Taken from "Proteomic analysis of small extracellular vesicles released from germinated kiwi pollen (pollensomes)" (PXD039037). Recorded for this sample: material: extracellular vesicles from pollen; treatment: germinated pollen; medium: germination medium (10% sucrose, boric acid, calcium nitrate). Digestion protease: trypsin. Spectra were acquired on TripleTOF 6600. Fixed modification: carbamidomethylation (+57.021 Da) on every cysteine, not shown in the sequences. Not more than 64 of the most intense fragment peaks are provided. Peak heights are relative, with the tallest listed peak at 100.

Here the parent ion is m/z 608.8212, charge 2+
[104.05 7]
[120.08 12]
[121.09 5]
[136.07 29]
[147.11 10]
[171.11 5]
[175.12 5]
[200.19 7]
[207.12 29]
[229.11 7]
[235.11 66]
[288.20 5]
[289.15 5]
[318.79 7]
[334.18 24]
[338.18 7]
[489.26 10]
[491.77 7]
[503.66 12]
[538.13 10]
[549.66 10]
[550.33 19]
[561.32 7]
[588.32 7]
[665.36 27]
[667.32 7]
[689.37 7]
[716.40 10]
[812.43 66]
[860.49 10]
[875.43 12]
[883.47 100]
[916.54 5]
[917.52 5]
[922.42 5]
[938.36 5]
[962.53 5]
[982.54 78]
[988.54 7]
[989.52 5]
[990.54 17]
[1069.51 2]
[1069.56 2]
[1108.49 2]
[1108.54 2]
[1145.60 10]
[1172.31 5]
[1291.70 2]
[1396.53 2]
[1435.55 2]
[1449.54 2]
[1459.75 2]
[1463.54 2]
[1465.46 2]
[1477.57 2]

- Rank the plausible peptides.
  AYVAFDVLYR (confidence 99%)

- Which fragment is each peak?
  338.18	y2+
550.33	y4+
665.36	y5+
812.43	y6+
883.47	y7+
982.54	y8+
491.77	y8++
1145.60	y9+
235.11	b2+
334.18	b3+
207.12	a2+
171.11	internal VA
120.08	imm. F
136.07	imm. Y